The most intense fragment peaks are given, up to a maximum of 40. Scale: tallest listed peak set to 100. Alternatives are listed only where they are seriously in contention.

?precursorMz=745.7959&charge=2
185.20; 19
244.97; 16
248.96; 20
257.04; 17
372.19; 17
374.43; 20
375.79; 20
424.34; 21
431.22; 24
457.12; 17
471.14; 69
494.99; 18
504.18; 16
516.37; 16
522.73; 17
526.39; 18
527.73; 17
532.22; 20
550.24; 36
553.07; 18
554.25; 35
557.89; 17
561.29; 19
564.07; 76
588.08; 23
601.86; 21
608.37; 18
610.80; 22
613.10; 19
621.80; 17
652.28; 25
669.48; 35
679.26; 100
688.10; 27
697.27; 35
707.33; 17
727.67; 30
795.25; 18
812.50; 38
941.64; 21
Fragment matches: 248.96 y2 +DD | 550.24 y5 +GED | 679.26 y6 +E | 471.14 b3 +(cam)-KRE | 697.27 b5 +PE | 812.50 b6 +D | 941.64 b7 +E | 532.22 y5-H2O | 669.48 a5
Proposed peptide: (cam)-KREPEDEGEDDD (65%)
Neutral mass: 1489.577 Da

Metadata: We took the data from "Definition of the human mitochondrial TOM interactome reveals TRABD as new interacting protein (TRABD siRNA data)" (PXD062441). Species sampled: Homo sapiens. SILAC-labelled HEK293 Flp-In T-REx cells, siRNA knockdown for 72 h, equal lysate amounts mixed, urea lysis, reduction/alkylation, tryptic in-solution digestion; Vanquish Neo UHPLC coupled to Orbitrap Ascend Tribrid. Sample conditions: strain: HEK293 Flp-In T-REx; material: whole cell lysate; medium: SILAC DMEM high glucose with 10% dialyzed FBS; time: 72 h after siRNA transfection; silac mix: TRABD siRNA versus non-targeting siRNA. Peptides were generated by digestion with trypsin. Data were collected with HCD fragmentation on Orbitrap Ascend. Expect fragment mass errors of up to 0.5 m/z.